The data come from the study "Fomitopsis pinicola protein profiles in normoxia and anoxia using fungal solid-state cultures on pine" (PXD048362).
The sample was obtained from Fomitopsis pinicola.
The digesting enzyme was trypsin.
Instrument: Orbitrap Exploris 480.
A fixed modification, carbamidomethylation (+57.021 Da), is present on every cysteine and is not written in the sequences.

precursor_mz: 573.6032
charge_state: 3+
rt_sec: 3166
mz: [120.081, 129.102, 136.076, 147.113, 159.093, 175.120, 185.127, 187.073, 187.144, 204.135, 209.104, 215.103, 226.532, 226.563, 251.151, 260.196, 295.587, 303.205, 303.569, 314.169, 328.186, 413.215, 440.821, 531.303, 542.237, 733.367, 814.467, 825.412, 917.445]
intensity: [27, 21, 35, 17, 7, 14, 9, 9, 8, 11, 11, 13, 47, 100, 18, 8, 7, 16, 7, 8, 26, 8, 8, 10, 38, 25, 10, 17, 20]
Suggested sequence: HAEGFPVTM[Oxidation]SDVWAR
How sure: probable
Other candidates: -
PTMs: oxidation on M9 | Chemical formula: C76H111N21O23S | Calculated mass: 1717.7882 Da | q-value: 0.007 | Observed mass: 1717.788 Da
Fragment assignments: 175.12 [y1], 531.30 [y4], 733.37 [y6], 209.10 [b2], 542.24 [b5], 917.45 [y8-CH4SO], 120.08 [F immonium], 159.09 [W immonium]